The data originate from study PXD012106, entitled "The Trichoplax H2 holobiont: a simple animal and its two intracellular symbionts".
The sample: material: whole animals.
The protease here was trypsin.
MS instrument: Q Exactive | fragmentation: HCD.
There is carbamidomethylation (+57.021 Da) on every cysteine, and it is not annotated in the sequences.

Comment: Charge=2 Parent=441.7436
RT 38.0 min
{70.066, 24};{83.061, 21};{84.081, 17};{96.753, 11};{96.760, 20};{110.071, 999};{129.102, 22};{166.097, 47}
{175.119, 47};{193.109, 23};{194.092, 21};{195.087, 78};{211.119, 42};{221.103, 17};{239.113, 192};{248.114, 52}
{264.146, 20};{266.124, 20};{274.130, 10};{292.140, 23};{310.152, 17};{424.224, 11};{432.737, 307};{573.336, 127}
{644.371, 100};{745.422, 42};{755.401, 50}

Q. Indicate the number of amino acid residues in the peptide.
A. 8 residues long.

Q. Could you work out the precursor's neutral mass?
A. 881.473 Da, the result of (m/z minus 1.00728) times 2.

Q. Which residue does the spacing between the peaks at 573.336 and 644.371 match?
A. For a gap of 71.035, the match is alanine (A), with residue mass 71.037.

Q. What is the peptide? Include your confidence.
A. {"HTAPLSTR": "99%"}

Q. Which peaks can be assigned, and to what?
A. 70.066 [P immonium], 110.071 [H immonium], 175.119 [y1], 211.119 [a2], 221.103 [b2-H2O], 239.113 [b2], 292.140 [b3-H2O], 310.152 [b3], 432.737 [p-H2O++], 573.336 [y5], 644.371 [y6], 745.422 [y7]

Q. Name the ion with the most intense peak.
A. The ion observed at m/z 110.071 is H immonium. It represents the immonium ion of histidine.

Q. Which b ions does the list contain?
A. b2 and b3.